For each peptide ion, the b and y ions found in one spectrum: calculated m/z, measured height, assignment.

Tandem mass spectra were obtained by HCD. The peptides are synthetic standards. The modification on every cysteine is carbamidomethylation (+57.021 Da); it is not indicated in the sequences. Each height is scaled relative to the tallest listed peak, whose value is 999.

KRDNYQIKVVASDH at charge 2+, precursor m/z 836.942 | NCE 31
156.08,999 "y1"
271.10,280 "y2"
358.14,400 "y3"
400.23,60 "b3"
429.17,559 "y4"
523.79,110 "b8²⁺"
528.24,400 "y5"
573.32,150 "b9²⁺"
622.86,150 "b10²⁺"
627.31,120 "y6"
658.38,110 "b11²⁺"
701.89,100 "b12²⁺"
755.40,170 "y7"
759.41,699 "b13²⁺"
805.40,290 "b6"
918.48,180 "b7"
1046.57,190 "b8"
1145.64,250 "b9"
1244.71,280 "b10"
1315.75,210 "b11"
1517.81,340 "b13"

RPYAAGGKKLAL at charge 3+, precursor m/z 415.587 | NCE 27
132.10,330 "y1"
203.14,130 "y2"
244.63,30 "b4²⁺"
254.16,140 "b2"
280.15,90 "b5²⁺"
286.71,10 "y5²⁺"
308.66,60 "b6²⁺"
315.22,90 "y6²⁺"
343.73,290 "y7²⁺"
379.25,200 "y8²⁺"
414.77,40 "y9²⁺"
417.22,440 "b3"
444.32,80 "y4"
465.27,190 "b9²⁺"
488.26,999 "b4"
496.30,20 "y10²⁺"
521.81,360 "b10²⁺"
544.83,70 "y11²⁺"
557.33,769 "b11²⁺"
559.30,250 "b5"
572.41,50 "y5"
616.32,90 "b6"
629.43,100 "y6"
673.34,80 "b7"
686.46,340 "y7"
757.49,120 "y8"
801.44,80 "b8"
828.53,20 "y9"
929.53,20 "b9"

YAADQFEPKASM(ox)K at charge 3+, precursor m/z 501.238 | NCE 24
147.11,20 "y1"
235.11,240 "b2"
306.14,20 "b3"
339.19,50 "y6²⁺"
477.24,30 "y8²⁺"
541.27,60 "y9²⁺"
598.78,140 "y10²⁺"
634.30,999 "y11²⁺"
669.82,460 "y12²⁺"
677.37,90 "y6"
806.41,20 "y7"
953.48,30 "y8"

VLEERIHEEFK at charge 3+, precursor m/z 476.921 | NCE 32
147.11,200 "y1"
213.16,110 "b2"
294.18,400 "y2"
423.22,70 "y3"
439.25,10 "b7²⁺"
471.24,20 "b4"
479.76,60 "y7²⁺"
503.77,20 "b8²⁺"
544.28,240 "y8²⁺"
552.27,80 "y4"
568.29,40 "b9²⁺"
608.80,869 "y9²⁺"
627.35,20 "b5"
665.34,999 "y10²⁺"
689.33,50 "y5"
740.43,10 "b6"
802.41,20 "y6"
958.51,10 "y7"
1087.55,20 "y8"

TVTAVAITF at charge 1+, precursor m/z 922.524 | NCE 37
166.09,50 "y1"
201.12,999 "b2"
267.13,183 "y2"
302.17,599 "b3"
373.21,716 "b4"
472.28,250 "b5"
543.31,117 "b6"

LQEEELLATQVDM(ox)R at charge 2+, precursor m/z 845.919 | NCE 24
175.12,40 "y1"
242.15,330 "b2"
322.15,150 "y2"
371.19,150 "b3"
437.18,200 "y3"
500.24,110 "b4"
536.25,180 "y4"
629.28,190 "b5"
664.31,280 "y5"
725.35,90 "y12²⁺"
742.36,300 "b6"
765.36,639 "y6"
789.38,30 "y13²⁺"
836.39,999 "y7"
855.45,260 "b7"
926.48,180 "b8"
949.48,579 "y8"
1027.53,70 "b9"
1062.56,260 "y9"
1155.59,30 "b10"
1191.60,160 "y10"
1254.66,60 "b11"
1320.65,140 "y11"
1449.69,330 "y12"

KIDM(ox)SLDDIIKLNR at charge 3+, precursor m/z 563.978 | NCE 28
322.22,250 "y5²⁺"
378.76,500 "y6²⁺"
402.25,500 "y3"
436.27,500 "y7²⁺"
530.34,749 "y4"
643.42,500 "y5"
667.36,250 "y11²⁺"
724.87,999 "y12²⁺"
781.42,500 "y13²⁺"
934.42,500 "b8"
1047.50,250 "b9"

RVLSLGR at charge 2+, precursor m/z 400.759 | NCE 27
175.12,599 "y1"
232.14,50 "y2"
256.18,60 "b2"
345.22,50 "y3"
369.26,140 "b3"
432.26,210 "y4"
456.29,330 "b4"
545.34,699 "y5"
569.38,539 "b5"
626.40,639 "b6"
644.41,999 "y6"

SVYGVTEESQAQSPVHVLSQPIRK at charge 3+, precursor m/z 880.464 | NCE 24
187.11,165 "b2"
350.17,66 "b3"
407.19,220 "b4"
421.27,11 "y7²⁺"
506.26,121 "b5"
513.35,44 "y4"
539.33,33 "y9²⁺"
607.31,55 "b6"
637.39,55 "y11²⁺"
680.91,143 "y12²⁺"
728.44,33 "y6"
736.35,22 "b7"
744.94,88 "y13²⁺"
780.45,132 "y14²⁺"
841.53,55 "y7"
844.48,77 "y15²⁺"
865.39,33 "b8"
888.00,318 "y16²⁺"
940.59,22 "y8"
952.52,285 "y17²⁺"
1017.04,296 "y18²⁺"
1067.57,999 "y19²⁺"
1080.48,11 "b10"
1117.10,110 "y20²⁺"
1145.61,373 "y21²⁺"
1151.52,11 "b11"
1227.14,285 "y22²⁺"
1273.77,11 "y11"
1360.81,11 "y12"

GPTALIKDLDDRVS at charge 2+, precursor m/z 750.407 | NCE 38
106.05,60 "y1"
155.08,480 "b2"
205.12,50 "y2"
256.13,500 "b3"
327.17,420 "b4"
361.22,559 "y3"
440.25,290 "b5"
474.24,180 "y8²⁺"
476.25,999 "y4"
591.27,110 "y5"
704.36,559 "y6"
819.38,500 "y7"
947.48,759 "y8"
1060.56,599 "y9"
1173.65,250 "y10"
1244.68,140 "y11"
1345.73,80 "y12"

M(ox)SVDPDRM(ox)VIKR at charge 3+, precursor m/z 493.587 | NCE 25
175.12,61 "y1"
235.07,166 "b2"
334.14,106 "b3"
409.76,76 "y6²⁺"
416.30,15 "y3"
449.17,136 "b4"
467.27,76 "y7²⁺"
515.79,999 "y8²⁺"
573.31,545 "y9²⁺"
622.84,500 "y10²⁺"
666.36,409 "y11²⁺"

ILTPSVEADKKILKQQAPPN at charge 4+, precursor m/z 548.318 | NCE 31
133.06,60 "y1"
227.18,440 "b2"
230.11,529 "y2"
327.17,999 "y3"
328.22,80 "b3"
398.20,40 "y4"
512.31,20 "b5"
591.84,10 "b11²⁺"
621.68,100 "y17³⁺"
632.89,40 "y11²⁺"
655.37,40 "y18³⁺"
725.92,20 "y13²⁺"
782.42,30 "y7"
790.44,30 "y14²⁺"
811.46,10 "b8"
839.98,30 "y15²⁺"
883.49,60 "y16²⁺"
895.50,20 "y8"
932.02,50 "y17²⁺"
1008.58,10 "y9"